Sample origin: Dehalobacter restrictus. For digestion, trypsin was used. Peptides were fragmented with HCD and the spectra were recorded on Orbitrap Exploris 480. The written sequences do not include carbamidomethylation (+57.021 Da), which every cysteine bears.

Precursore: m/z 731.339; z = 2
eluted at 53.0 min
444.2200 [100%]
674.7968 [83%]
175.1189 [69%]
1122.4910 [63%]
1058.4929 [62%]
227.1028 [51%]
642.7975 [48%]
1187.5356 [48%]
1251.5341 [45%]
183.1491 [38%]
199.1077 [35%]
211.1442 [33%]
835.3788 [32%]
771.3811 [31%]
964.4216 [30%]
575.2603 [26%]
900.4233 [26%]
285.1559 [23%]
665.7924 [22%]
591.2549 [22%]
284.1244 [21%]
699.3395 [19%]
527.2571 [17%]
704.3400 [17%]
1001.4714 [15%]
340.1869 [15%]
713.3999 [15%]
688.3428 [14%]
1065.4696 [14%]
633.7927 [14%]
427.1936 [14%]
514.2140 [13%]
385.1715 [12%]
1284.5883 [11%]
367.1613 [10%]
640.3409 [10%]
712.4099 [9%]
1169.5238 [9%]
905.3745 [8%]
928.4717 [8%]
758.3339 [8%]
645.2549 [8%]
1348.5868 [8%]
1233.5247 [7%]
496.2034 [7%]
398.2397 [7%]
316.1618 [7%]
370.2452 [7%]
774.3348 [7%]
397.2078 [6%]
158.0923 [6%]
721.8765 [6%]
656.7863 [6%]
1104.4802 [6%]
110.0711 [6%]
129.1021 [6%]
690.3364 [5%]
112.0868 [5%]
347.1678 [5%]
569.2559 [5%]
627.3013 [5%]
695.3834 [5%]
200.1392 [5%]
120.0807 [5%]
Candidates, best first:
* LPEGTEM[Oxidation]IMPGDR (70%)
* LPEGTEMIM[Oxidation]PGDR (30%)
Too few site-determining ions to place the modification firmly.
From protein: Elongation factor Tu (tuf, A0A857DGL7)
Protein positions: 350-362
Taxon: Dehalobacter restrictus
Neutral mass: 1460.663 Da
Interpreted peaks for the first candidate:
* 444.2200 = y4
* 674.7968 = y12²⁺
* 175.1189 = y1
* 1122.4910 = y10
* 1058.4929 = y10-CH4SO
* 227.1028 = int(PE)
* 642.7975 = y12-CH4SO²⁺
* 1187.5356 = y11-CH4SO
* 1251.5341 = y11
* 183.1491 = a2
* 199.1077 = int(PE-CO)
* 211.1442 = b2
* 835.3788 = y7
* 771.3811 = y7-CH4SO
* 964.4216 = y8
* 575.2603 = y5
* 900.4233 = y8-CH4SO
* 665.7924 = y12-H2O²⁺
* 284.1244 = int(PEG)
* 699.3395 = parent-CH4SO²⁺
* 1001.4714 = y9-CH4SO
* 340.1869 = b3
* 688.3428 = y6
* 1065.4696 = y9
* 427.1936 = y4-NH3
* 514.2140 = int(PEGTE)
* 385.1715 = int(PEGT)
* 1284.5883 = y12-CH4SO
* 1348.5868 = y12
* 1233.5247 = y11-H2O
* 774.3348 = b7
* 397.2078 = b4
* 158.0923 = y1-NH3
* 1104.4802 = y10-H2O
* 112.0868 = imm R-NH3
* 347.1678 = y3
* 627.3013 = b6